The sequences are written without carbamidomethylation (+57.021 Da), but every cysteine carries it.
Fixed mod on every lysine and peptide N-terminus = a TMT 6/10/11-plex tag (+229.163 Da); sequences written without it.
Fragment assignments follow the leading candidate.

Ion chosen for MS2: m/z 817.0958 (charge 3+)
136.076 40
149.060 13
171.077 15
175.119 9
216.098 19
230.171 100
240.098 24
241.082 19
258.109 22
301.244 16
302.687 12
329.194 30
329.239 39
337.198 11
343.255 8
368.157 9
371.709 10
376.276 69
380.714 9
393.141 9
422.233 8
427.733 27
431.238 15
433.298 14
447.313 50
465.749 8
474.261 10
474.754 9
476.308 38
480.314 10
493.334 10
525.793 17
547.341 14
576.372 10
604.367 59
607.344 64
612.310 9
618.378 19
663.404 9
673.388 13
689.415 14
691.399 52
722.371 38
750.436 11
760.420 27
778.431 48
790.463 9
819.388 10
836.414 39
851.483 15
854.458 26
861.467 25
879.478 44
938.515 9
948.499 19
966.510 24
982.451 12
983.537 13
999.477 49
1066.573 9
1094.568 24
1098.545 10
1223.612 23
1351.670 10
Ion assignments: 376.276 y1 +K; 433.298 y2 +G; 547.341 y3 +N; 618.378 y4 +A; 689.415 y5 +A; 790.463 y6 +T; 343.255 b1 +L; 480.314 b2 +H; 854.458 b6; 427.733 b6^2; 525.793 b8-H2O^2; 230.171 whole tag
First choice: LHTTGDLTM(+15.99)DTDLTAANGK
Chance of being right: 99%
Molecular formula: C97[13C]8H175N25[15N]2O37S; Monoisotopic mass: 2448.2572 Da; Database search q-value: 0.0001; Protein: Heat shock 70 kDa protein 12A (Hspa12a, Q8K0U4); Protein positions: 143-161; Taxon: Mus musculus; Precursor neutral mass: 2448.266 Da; Order taken from the database: T3-D6, L7-L13
Looks chimeric with: VFQSSTSQEQVYNDCAK/3 at m/z 817.08, with 447.313 y2; 476.308 b2; 604.367 b3; 607.344 y3; 691.399 b4; 722.371 y4; 778.431 b5; 836.414 y5; 879.478 b6; 966.510 b7; 999.477 y6; 1094.568 b8; 1098.545 y7; 1223.612 b9; 1351.670 b10

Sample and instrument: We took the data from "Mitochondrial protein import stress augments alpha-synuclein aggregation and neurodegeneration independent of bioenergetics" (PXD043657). Sample from Mus musculus. The sample: material: spinal cord, Triton X-100 insoluble fraction; extract: 0.5% Triton X-100 insoluble fraction. For digestion, trypsin was used. What were the spectra measured on? Orbitrap Fusion Lumos.